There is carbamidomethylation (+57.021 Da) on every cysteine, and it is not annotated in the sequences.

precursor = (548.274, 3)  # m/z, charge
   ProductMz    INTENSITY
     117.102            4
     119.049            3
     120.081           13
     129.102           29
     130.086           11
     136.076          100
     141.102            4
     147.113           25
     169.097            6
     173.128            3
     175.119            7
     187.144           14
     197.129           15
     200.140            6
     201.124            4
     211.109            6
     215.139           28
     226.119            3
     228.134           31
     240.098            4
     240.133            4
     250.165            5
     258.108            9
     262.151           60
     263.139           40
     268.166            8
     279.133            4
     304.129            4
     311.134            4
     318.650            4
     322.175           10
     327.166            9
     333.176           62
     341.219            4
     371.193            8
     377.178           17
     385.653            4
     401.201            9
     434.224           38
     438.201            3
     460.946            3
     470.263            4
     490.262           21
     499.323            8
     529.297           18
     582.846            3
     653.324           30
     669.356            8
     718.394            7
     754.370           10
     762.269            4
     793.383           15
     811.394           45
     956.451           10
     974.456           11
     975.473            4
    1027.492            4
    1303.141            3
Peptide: VQIEQAYGTYIDSR
Confidence: 99%
PTMs: none | Protein: Uncharacterized protein (SAMN05444388_102362, A0A1M5J2P9) | Protein positions: 269-282 | Neutral mass: 1641.800 Da | Order taken from the database: V1-Q2, Q5-A6
Identified fragments:
mz,ion
136.076,immonium Y
175.119,y1
200.140,a2
211.109,b2-17
228.134,b2
240.098,internal EQ-18
258.108,internal EQ
262.151,y2
318.650,y5-17^2+
327.166,y5^2+
341.219,b3
371.193,internal QIE
377.178,y3
470.263,b4
490.262,y4
653.324,y5
669.356,b6
754.370,y6
793.383,y7-18
811.394,y7
956.451,y8-18
974.456,y8
1027.492,y9-18

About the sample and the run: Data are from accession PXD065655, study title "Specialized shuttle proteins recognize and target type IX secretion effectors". Biological source: Flavobacterium johnsoniae. Conditions of this sample: strain: CJ1827 (streptomycin-resistant derivative of ATCC 17061); material: cell lysate; medium: Casitone Yeast Extract (CYE); extract: anti-GFP co-immunoprecipitation after DSSO cross-linking. The enzyme used for digestion was trypsin. Data were collected on Q Exactive Plus. The peak lists were processed by MaxQuant, which moves fragments of known charge to their 1+ m/z.